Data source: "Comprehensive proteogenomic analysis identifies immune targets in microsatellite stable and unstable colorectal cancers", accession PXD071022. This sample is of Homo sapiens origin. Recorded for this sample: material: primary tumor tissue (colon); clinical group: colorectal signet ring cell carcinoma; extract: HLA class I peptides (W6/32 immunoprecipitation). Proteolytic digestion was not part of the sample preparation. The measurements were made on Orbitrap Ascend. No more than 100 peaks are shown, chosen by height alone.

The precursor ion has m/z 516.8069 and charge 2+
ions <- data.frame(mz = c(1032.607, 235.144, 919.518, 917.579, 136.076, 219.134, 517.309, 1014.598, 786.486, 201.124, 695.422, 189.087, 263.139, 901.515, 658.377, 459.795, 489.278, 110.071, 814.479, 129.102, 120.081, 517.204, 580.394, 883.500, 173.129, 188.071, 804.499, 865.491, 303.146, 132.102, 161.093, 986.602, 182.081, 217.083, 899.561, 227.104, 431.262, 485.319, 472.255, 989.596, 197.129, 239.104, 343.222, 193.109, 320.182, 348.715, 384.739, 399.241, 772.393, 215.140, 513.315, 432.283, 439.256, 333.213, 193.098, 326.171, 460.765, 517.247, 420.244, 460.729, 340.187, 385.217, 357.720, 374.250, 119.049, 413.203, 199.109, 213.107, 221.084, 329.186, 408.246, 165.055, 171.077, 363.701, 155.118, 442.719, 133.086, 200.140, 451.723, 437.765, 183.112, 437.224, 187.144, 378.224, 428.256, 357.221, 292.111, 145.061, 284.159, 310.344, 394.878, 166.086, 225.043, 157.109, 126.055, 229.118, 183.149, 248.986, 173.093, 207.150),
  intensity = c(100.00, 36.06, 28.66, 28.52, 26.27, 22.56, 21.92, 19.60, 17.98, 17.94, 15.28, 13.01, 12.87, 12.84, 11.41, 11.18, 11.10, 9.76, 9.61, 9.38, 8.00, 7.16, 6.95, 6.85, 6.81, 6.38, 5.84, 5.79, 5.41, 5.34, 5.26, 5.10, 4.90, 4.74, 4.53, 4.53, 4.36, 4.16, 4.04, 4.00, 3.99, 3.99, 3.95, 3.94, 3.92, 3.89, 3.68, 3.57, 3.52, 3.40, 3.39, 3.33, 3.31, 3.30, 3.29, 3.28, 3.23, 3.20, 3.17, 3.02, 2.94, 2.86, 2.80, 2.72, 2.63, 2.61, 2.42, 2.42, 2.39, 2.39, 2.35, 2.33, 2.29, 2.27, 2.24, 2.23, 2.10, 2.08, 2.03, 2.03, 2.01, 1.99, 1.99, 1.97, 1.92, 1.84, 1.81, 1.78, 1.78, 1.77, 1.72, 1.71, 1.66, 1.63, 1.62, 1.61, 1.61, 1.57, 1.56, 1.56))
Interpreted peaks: y1 +L 132.10 | y2 +S 219.13 | y3 +T 320.18 | y7 804.50 | y8 +L 917.58 | b2 +DL 229.12 | b3 +R 385.22 | b4 +S 472.26 | b6^2 +KL 357.22 | b7 +T 814.48 | b8 +S 901.52 | y7-H2O 786.49 | y8-H2O 899.56 | b6-H2O 695.42 | b8-H2O 883.50 | a2 201.12 | prec 1032.61 | int(LRSK) 485.32
Peptide: DLRSKLTSL 99%
Mods: none
Precursor error: +1.7 ppm
Intensity explained: 38%
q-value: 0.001
Protein: Calmodulin-like protein 4 (CALML4, Q96GE6)
Species: Homo sapiens
Observed mass: 1031.599 Da
Order not fixed by the main ion series: K5-L6